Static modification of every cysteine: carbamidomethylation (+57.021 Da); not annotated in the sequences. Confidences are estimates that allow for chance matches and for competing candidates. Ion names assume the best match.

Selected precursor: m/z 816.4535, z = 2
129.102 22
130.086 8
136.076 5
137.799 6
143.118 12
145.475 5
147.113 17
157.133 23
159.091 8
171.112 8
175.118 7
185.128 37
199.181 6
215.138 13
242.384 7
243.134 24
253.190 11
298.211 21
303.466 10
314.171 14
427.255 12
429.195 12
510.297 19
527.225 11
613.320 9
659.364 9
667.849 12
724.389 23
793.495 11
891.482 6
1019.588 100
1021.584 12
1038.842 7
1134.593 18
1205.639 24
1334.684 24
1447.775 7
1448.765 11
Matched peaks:
mz,ion
147.113,y1
793.495,y6
1019.588,y8
510.297,y8++
1205.639,y10
1334.684,y11
667.849,y11++
1447.775,y12
724.389,y12++
185.128,b2
298.211,b3
427.255,b4
613.320,b6
129.102,y1-H2O
130.086,y1-NH3
157.133,a2
215.138,internal-LT
243.134,internal-LE
314.171,internal-LEA
429.195,internal-LEAD
136.076,immonium Y
1448.765,y12 M+1
First choice: ALLEADPEYRLTLK (secure)
Modifications: none | Chemical formula: C74H122N18O23 | Mass error: -0.4 ppm | Matched intensity: 76% | Neutral mass: 1630.892 Da | Order not shown by the fragments: A1-L2, A5-D6, P7-E8, Y9-L13

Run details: Sample species: Bacillus atrophaeus ATCC 9372. Sample conditions: strain: ATCC 9372; material: spores; extract: SDS-PAGE single band, trypsin digest. The peptides come from proteins digested with trypsin. MS used: Q Exactive HF.